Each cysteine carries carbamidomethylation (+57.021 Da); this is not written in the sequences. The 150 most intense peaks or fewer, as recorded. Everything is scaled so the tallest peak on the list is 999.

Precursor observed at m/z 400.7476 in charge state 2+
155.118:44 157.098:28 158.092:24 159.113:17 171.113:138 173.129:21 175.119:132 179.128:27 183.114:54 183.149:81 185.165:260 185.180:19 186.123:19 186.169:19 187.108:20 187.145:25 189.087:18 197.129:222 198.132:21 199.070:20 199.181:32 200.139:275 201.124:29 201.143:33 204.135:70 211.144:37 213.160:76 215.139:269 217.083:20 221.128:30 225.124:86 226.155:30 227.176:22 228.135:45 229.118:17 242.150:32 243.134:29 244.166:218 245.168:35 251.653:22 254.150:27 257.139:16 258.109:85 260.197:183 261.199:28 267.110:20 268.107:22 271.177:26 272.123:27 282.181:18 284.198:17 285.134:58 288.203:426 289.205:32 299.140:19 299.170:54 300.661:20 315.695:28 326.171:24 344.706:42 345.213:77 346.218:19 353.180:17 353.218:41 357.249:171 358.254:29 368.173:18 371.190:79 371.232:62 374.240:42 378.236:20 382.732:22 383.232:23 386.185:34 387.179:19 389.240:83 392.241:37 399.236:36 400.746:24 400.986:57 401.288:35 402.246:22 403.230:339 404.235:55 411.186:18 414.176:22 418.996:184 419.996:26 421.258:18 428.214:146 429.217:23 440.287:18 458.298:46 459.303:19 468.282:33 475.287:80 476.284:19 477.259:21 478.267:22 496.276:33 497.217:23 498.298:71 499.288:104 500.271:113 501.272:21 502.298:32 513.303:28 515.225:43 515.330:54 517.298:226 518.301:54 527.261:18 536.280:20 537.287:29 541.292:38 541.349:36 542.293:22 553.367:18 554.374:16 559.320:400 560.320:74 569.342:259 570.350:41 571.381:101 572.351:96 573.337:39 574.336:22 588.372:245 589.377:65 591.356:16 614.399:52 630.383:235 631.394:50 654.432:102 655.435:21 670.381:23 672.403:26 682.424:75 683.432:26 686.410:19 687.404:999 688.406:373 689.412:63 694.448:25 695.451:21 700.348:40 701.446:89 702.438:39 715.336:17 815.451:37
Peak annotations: 260.197 y2 +LK, 389.240 y3 +E, 517.298 y4 +Q, 630.383 y5 +I, 315.695 y5++, 687.404 y6 +G, 171.113 b2 +LG, 284.198 b3 +I, 371.232 y3-H2O, 499.288 y4-H2O, 500.271 y4-NH3, 670.381 y6-NH3, 400.746 precursor++, 299.170 internal GIQ, 353.180 internal IQE-H2O, 371.190 internal IQE, 428.214 internal GIQE, 261.199 y2 M+1, 429.217 internal GIQE M+1, 501.272 y4-NH3 M+1, 518.301 y4 M+1, 688.406 y6 M+1, 689.412 y6 M+2
Sequence: LGIQELK, probability 0.99
Elemental formula: C36H65N9O11; Precursor mass error: +0.4 ppm; Matched intensity: 29%; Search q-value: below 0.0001; Protein match: DMSO reductase chain A (dmsA, O67280); Location: 222-228; Order taken from the database: L6-K7
Another precursor seems to contribute: VSVINIR, charge 2, m/z 400.75; its peaks: 175.119 y1, 187.108 b2, 288.203 y2, 402.246 y3, 513.303 b5, 515.330 y4, 614.399 y5

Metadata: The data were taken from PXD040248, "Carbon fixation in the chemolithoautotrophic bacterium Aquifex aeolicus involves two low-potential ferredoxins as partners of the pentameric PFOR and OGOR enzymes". The sample was obtained from Aquifex aeolicus. Sample conditions: strain: VF5; material: cells; medium: SME mineral medium with thiosulfate under H2/CO2; time: late exponential phase; extract: total protein extract (5% SDS), S-Trap digestion. Cleavage enzyme: trypsin. The fragmentation method was HCD, and the measurements were made on Q Exactive.